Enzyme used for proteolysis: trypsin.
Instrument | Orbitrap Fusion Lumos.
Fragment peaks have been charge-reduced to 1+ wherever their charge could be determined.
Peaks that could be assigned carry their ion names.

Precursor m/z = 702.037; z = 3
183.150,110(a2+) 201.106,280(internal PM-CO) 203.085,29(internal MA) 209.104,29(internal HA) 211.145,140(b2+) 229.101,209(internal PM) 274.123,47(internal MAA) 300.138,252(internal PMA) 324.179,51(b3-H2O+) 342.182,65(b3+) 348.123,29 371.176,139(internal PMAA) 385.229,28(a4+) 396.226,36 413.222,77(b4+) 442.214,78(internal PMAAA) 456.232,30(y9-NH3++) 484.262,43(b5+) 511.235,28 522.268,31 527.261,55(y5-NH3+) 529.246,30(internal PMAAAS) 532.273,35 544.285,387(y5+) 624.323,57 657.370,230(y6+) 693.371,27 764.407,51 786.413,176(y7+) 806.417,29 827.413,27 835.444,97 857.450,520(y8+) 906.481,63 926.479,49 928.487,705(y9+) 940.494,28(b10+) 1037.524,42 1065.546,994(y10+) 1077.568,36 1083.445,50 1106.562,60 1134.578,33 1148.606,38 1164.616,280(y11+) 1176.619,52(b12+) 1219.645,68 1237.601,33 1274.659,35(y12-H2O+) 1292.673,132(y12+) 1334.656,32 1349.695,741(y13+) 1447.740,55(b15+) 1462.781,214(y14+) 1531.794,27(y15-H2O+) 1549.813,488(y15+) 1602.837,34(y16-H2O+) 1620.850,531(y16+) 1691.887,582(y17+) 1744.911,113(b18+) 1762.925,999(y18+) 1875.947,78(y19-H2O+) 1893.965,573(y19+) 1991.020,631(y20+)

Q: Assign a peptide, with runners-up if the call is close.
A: IPMAAASIGQVHAAELPSGQR
Chance of being right: 99%

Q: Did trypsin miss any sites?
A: No missed cleavages.

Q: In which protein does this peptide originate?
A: Atypical kinase COQ8, mitochondrial (COQ8, P27697), residues 192 to 212.